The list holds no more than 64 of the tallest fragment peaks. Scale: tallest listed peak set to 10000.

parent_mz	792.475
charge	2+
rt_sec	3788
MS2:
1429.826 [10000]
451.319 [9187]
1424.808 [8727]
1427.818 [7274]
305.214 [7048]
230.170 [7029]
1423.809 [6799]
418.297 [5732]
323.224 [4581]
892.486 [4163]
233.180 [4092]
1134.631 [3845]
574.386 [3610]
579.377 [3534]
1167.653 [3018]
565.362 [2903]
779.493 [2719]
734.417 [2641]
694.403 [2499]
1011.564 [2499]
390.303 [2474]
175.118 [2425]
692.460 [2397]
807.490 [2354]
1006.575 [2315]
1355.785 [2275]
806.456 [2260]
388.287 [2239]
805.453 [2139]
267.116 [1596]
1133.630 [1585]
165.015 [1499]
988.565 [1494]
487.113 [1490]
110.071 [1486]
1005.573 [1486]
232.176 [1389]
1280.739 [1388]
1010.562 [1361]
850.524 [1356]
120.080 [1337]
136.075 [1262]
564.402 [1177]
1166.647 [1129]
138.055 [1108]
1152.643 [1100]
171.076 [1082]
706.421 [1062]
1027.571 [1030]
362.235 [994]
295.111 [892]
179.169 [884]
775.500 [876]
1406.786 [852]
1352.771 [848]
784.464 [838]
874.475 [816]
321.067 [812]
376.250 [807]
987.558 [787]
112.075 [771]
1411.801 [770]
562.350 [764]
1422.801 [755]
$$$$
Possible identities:
- [+304.2071]-LRC[+57.0215]ASIQK[+304.2071] | 0.90
Mods: a TMTpro tag on the N-terminus, carbamidomethylation on C3 and a TMTpro tag on K8
Bond coverage: 7 of 7
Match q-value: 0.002
Source protein: Albumin (ALB, P02769)
Organism: Bos taurus
Order taken from the database: none
Peak annotations: intact tag 305.214 | a1 390.303 | b1 418.297 | y1 451.319 | y2-NH3 562.350 | b2 574.386 | y2 579.377 | y3 692.460 | a3 706.421 | b3 734.417 | y4 779.493 | b4 805.453 | y5 850.524 | b5-H2O 874.475 | b5 892.486 | b6-H2O 987.558 | b6-NH3 988.565 | b6 1005.573 | y6 1010.562 | b7 1133.630 | y7 1166.647

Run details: Organism: Homo sapiens. Peptides were produced with trypsin as the protease. Instrument: Orbitrap Exploris 480, HCD.